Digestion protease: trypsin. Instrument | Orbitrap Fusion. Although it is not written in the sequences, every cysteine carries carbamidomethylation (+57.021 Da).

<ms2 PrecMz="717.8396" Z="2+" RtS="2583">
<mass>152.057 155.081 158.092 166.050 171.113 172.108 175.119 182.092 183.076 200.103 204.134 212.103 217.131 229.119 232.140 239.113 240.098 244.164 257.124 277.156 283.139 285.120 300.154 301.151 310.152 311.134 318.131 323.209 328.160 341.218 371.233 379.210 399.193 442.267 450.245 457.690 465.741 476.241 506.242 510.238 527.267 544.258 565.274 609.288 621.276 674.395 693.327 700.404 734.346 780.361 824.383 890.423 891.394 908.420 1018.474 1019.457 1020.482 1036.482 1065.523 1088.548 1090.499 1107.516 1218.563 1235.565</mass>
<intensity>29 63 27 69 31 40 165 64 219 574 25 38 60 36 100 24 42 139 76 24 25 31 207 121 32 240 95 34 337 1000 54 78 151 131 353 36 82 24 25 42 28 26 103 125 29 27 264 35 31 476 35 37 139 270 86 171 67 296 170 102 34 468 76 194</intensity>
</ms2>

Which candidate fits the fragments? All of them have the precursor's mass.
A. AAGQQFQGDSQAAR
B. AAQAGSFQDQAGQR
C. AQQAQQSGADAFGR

C fits best.

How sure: near certain
Fragment matches:
b(2) 200.103
y(8) 780.361
y(11) 1107.516
y(4) 450.245
b(3) 328.160
y(10) 1036.482
y(9) 908.420
y(7) 693.327
b(3)-NH3 311.134
b(2)-NH3 183.076
y(12) 1235.565
y(10)-NH3 1019.457
y(1) 175.119
b(4) 399.193
y(9)-NH3 891.394
y(12)-H2O²⁺ 609.288
y(5) 565.274
y(2) 232.140
y(10)-H2O 1018.474
y(3) 379.210
y(12)-NH3 1218.563
int(QQ) 257.124
b(2)-H2O 182.092
a(2) 172.108
y(11)-NH3 1090.499
b(3)-H2O 310.152
y(1)-NH3 158.092